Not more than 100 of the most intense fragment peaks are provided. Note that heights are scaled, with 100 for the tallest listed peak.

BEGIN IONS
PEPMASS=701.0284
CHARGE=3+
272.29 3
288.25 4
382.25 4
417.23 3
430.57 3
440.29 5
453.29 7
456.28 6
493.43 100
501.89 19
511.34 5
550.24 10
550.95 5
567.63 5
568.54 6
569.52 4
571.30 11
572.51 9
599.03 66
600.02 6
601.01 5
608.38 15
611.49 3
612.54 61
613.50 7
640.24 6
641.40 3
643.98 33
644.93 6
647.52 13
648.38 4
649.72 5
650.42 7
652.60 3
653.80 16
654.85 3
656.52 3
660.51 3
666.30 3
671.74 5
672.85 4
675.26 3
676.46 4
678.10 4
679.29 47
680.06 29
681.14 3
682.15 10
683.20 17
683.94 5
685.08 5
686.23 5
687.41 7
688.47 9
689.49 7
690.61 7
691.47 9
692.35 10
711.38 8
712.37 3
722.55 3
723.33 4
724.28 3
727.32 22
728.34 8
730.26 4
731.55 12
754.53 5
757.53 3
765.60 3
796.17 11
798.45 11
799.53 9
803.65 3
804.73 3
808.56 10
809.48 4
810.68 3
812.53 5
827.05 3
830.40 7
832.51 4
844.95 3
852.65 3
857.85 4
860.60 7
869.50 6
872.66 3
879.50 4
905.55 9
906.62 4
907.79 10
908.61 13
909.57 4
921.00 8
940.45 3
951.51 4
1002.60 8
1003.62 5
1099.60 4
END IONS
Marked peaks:
- y4, 440.29
- y16++, 796.17
- b5, 382.25
- b6 +E, 511.34
- b11++ or y10++, 501.89
- b12++ or y11++, 550.24
- y12++ or b13++, 599.03
- y13++ or b14++, 647.52
- y7 or b8, 711.38
- y15++ or b16++, 731.55
- y8 or b9, 808.56
- y9 or b10, 905.55
- y10 or b11, 1002.60
Best match: AAPAAEEAPPPPPPPAAEPPAR (prob. 0.99)
Modifications: none
Molecular formula: C95H145N25O29
Monoisotopic mass: 2100.0640 Da
Intensity explained: 19%
Bond coverage: 3 of 21
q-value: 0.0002
From protein: TRAF3-interacting protein 1 (CHLRE_11g467739v5, A8JBY2)
Residues: 219-240
Observed mass: 2100.063 Da

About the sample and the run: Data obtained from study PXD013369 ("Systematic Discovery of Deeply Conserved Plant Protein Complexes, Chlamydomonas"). Sampled organism(s): Chlamydomonas reinhardtii. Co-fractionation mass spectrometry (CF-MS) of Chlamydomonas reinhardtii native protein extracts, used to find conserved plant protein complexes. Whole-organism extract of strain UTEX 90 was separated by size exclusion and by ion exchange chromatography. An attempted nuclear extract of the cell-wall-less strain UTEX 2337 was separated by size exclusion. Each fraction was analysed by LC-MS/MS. Conditions of this sample: run type: fraction series; strain: UTEX 2337 (cell wall-less); material: whole cells; extract: nuclear extract (CelLytic PN kit); method: size exclusion fractionation (BioSep-SEC-s4000), Orbitrap Fusion; fraction: 27. The proteins had been digested by trypsin. Expect fragment mass errors of up to 0.5 m/z.